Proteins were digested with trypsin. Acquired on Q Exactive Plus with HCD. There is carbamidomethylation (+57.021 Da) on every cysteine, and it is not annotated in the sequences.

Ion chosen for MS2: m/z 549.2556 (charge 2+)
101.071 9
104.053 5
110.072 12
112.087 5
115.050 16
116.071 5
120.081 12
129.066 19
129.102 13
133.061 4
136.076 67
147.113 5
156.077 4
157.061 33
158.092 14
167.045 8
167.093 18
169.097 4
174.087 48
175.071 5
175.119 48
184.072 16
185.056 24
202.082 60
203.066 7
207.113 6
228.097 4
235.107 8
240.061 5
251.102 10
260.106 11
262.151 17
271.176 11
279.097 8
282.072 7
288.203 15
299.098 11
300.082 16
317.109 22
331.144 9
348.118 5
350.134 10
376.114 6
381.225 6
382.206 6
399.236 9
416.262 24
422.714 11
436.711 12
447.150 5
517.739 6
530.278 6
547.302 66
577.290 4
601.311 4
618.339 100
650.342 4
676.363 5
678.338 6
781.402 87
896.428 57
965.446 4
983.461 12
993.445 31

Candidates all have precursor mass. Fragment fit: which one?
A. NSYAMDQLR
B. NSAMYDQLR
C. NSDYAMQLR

Answer: C
Ion types: b and y; matched: 6 for A, 6 for B and 10 for C.

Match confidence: 0.99
Interpreted peaks:
m/z 101.07: immonium Q
m/z 104.05: immonium M
m/z 112.09: immonium R-NH3
m/z 136.08: immonium Y
m/z 158.09: y1-NH3
m/z 174.09: a2
m/z 175.07: internal SD-CO
m/z 175.12: y1
m/z 184.07: b2-H2O
m/z 185.06: b2-NH3
m/z 202.08: b2
m/z 203.07: internal SD
m/z 207.11: internal YA-CO
m/z 235.11: internal YA
m/z 251.10: internal DY-CO
m/z 260.11: internal MQ
m/z 271.18: y2-NH3
m/z 279.10: internal DY
m/z 288.20: y2
m/z 299.10: b3-H2O
m/z 300.08: b3-NH3
m/z 317.11: b3
m/z 331.14: internal AMQ
m/z 350.13: internal DYA
m/z 399.24: y3-NH3
m/z 416.26: y3
m/z 530.28: y4-NH3
m/z 547.30: y4
m/z 601.31: y5-NH3
m/z 618.34: y5
m/z 781.40: y6
m/z 896.43: y7
m/z 965.45: y8-H2O
m/z 983.46: y8